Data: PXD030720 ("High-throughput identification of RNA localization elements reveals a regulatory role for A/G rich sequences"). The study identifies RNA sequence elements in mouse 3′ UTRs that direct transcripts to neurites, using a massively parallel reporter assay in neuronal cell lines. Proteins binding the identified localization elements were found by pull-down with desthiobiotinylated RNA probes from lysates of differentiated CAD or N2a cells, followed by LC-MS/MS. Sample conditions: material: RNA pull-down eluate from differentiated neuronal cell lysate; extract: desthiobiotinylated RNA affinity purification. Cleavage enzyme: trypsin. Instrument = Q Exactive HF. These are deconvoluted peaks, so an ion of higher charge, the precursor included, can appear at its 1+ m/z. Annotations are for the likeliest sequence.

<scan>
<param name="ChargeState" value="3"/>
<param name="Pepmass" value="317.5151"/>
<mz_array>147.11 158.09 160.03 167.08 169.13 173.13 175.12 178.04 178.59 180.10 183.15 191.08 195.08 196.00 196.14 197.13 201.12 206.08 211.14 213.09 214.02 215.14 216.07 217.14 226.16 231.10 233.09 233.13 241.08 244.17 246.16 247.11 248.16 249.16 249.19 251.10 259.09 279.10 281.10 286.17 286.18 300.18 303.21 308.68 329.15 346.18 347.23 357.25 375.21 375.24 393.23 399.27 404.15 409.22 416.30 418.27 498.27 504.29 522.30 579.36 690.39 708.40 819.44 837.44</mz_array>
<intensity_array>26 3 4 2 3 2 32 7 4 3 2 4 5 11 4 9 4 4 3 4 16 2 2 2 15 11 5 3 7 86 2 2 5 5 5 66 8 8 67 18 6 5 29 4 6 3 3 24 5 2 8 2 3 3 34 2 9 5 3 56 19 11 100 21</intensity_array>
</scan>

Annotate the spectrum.
175.12  y1 +R
303.21  y2 +K
416.30  y3 +L
579.36  y4 +Y
708.40  y5 +E
837.44  y6 +E
158.09  y1-17
286.18  y2-17
399.27  y3-17
690.39  y5-18
819.44  y6-18
215.14  a2

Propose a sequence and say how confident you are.
IEEYLKR (prob. 0.99)

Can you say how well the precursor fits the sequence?
Compared with the calculated m/z (317.5150), the error amounts to +0.2 ppm.

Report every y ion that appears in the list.
y1, y2, y3, y4, y5 and y6.

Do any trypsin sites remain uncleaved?
It contains 1, located after K6.